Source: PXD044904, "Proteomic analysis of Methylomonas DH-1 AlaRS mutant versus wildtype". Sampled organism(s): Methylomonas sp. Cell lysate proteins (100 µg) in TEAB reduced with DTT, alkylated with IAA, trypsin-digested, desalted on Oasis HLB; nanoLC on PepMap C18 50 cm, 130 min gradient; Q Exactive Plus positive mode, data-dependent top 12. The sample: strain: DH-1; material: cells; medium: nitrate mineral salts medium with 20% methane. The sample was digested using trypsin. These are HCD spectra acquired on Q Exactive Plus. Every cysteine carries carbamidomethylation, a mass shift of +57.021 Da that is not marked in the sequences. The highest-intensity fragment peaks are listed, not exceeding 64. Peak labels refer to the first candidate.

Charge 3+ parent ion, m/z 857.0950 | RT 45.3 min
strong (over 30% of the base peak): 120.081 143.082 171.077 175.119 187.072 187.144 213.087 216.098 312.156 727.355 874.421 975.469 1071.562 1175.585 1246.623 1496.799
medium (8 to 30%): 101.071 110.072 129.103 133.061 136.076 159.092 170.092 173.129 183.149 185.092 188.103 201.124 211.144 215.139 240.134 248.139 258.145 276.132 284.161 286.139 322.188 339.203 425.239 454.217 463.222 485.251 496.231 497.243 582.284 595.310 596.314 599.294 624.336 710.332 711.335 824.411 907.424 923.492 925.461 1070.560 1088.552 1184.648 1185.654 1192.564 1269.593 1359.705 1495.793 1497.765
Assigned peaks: 975.469 (y7+); 874.421 (y6+); 1175.585 (y9+); 1246.623 (y10+); 187.072 (b2+); 727.355 (y5+); 175.119 (y1+); 120.081 (immonium F); 599.294 (y4+); 339.203 (int PIQ); 1088.552 (y8+); 286.139 (b3+); 710.332 (y5-NH3+); 101.071 (immonium Q); 322.188 (y2+); 136.076 (immonium Y); 258.145 (a3+); 1192.564 (b11-H2O+); 485.251 (y3+); 624.336 (b6+); 1359.705 (y11+)
Likeliest peptide: EGVPIQNENQTLASITFQNYFR (0.99)
Chemical formula: C114H173N31O37
Monoisotopic mass: 2568.2609 Da
Protein match: Protein translocase subunit SecA (secA, A0A177NKW1)
Order not fixed by the main ion series: E1-G2, P4-Q6, N7-T11